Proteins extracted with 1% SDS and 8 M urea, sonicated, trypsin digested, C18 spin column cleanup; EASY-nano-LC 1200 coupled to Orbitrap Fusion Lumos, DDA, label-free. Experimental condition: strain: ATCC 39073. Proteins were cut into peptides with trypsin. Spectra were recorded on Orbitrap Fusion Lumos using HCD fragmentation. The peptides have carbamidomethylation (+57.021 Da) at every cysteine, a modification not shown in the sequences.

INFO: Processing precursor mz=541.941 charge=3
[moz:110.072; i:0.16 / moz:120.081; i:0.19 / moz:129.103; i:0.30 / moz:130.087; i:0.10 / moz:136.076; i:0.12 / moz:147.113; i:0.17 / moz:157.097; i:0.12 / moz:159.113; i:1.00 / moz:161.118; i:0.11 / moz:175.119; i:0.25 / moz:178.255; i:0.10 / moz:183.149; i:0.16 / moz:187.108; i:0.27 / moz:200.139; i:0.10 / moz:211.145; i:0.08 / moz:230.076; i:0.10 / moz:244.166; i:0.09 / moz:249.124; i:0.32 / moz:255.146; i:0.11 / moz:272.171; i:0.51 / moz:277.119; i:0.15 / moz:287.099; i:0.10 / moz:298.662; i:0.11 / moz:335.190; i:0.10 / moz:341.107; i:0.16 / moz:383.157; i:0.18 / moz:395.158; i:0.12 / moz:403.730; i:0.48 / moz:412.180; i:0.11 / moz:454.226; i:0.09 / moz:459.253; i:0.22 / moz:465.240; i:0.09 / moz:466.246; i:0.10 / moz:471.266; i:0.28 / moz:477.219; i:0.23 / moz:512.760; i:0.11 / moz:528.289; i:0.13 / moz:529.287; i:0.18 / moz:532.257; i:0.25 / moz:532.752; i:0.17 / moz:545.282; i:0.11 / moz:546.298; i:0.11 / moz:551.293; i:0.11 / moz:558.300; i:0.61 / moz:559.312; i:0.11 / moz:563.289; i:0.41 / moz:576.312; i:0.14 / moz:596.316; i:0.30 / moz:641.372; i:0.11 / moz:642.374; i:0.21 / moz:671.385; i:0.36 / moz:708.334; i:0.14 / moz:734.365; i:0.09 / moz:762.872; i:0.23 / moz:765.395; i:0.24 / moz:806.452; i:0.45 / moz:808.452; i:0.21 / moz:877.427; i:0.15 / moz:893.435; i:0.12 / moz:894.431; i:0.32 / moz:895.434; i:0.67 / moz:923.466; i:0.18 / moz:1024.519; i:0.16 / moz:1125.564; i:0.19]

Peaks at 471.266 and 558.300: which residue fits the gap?
Measured gap 87.034 versus residue mass 87.032: a match to serine (S).

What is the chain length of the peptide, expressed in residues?
16 amino acid residues.

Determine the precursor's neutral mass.
1622.801 Da. Working: subtract the proton mass 1.00728 from the m/z, then multiply by 3.

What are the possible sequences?
VGDNITTDHISPAGAR (prob. 99%)

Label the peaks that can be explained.
imm. H at 110.072, a2 at 129.103, b2 at 157.097, y1 at 175.119, int. GDN at 287.099, y5 at 471.266, b9(2+) at 477.219, y10(2+) at 512.760, y6 at 558.300, y11(2+) at 563.289, y7 at 671.385, y14(2+) at 734.365, y15(2+) at 762.872, y8 at 808.452, y9 at 923.466, y10 at 1024.519, y11 at 1125.564

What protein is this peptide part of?
Aconitase (Moth_1882, Q2RHA7), residues 473 to 488; number of other genes with the same peptide: 1.